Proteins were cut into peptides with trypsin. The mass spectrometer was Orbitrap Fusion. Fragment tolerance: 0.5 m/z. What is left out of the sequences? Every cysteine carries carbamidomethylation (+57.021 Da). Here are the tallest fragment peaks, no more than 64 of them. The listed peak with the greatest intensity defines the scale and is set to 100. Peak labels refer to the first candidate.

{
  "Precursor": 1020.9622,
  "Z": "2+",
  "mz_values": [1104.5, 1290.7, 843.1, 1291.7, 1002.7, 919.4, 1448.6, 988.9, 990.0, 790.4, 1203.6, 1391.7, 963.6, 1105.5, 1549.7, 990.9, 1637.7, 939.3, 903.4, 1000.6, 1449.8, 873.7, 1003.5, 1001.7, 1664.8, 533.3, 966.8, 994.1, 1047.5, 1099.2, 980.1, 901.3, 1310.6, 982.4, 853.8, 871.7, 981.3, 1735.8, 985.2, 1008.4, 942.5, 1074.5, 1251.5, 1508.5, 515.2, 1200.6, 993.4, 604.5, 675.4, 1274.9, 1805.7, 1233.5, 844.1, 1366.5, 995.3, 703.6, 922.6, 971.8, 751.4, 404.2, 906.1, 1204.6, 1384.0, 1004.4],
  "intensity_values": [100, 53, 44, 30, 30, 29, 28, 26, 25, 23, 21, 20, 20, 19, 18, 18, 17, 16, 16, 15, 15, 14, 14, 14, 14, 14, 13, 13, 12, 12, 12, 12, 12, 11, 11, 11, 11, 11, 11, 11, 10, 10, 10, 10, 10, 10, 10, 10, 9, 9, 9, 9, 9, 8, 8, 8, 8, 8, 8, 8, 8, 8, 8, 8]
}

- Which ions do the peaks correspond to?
  404.2: y3 +WAK
533.3: y4 +E
604.5: y5 +A
675.4: y6 +A
790.4: y7 +D
903.4: y8 +L
1104.5: y10 +SN
1203.6: y11 +V
1290.7: y12 +S
1391.7: y13 +T
1448.6: y14 +G
1549.7: y15 +T
1664.8: y16 +D
1735.8: y17 +A
751.4: b8
1251.5: b13
1366.5: b14 +D
1508.5: b16 +AA
1637.7: b17 +E
515.2: y4-H2O
1000.6: y9-NH3
919.4: b10-H2O
1233.5: b13-H2O
1805.7: b18-H2O
1105.5: y10 M+1
1204.6: y11 M+1
1291.7: y12 M+1
1449.8: y14 M+1

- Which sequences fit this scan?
  ASM[Oxidation]ADTGTSVSNLDAAEWAK
Match probability: 0.99